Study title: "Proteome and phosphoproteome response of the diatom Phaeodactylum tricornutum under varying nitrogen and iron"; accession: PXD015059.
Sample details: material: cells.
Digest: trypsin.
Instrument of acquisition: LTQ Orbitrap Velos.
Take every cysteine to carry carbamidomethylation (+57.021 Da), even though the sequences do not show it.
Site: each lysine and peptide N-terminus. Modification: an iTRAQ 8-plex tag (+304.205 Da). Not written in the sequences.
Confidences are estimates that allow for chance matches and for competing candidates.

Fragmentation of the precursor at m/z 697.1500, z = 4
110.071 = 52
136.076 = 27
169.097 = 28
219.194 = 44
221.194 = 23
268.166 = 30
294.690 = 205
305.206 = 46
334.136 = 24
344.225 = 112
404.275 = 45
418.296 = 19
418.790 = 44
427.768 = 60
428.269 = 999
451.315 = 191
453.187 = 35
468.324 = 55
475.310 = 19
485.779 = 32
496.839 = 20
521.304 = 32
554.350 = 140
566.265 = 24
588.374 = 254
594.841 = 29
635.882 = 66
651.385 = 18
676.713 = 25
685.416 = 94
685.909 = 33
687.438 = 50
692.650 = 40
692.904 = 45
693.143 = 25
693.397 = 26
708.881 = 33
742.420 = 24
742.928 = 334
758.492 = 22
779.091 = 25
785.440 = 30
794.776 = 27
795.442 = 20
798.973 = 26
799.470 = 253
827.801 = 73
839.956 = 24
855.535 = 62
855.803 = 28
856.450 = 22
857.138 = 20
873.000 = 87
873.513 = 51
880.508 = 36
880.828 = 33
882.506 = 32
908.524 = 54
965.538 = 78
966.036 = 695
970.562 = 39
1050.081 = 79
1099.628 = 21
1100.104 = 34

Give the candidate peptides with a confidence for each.
  VKVGDYVDIFADPAVHK (very high)

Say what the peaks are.
- y1, 451.315
- y2, 588.374
- y2++, 294.690
- y3, 687.438
- y3++, 344.225
- y4, 758.492
- y5, 855.535
- y5++, 428.269
- y6, 970.562
- y6++, 485.779
- y7++, 521.304
- y8++, 594.841
- y9++, 651.385
- y10++, 708.881
- y12++, 839.956
- y16+++, 794.776
- b1, 404.275
- b2++, 418.790
- b3++, 468.324
- b4++, 496.839
- b5++, 554.350
- b6++, 635.882
- b7++, 685.416
- b8++, 742.928
- b9++, 799.470
- b10++, 873.000
- b11++, 908.524
- b12++, 966.036
- b14++, 1050.081
- b15++, 1099.628
- b16+++, 779.091
- precursor-H2O++++, 692.650
- precursor-NH3++++, 692.904
- internal PA, 169.097
- internal PAV, 268.166
- internal FAD, 334.136
- immonium H, 110.071
- immonium Y, 136.076

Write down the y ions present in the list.
y1, y2, y3, y4, y5, y6, y7, y8, y9, y10, y12 and y16.

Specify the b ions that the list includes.
b1, b2, b3, b4, b5, b6, b7, b8, b9, b10, b11, b12, b14, b15 and b16.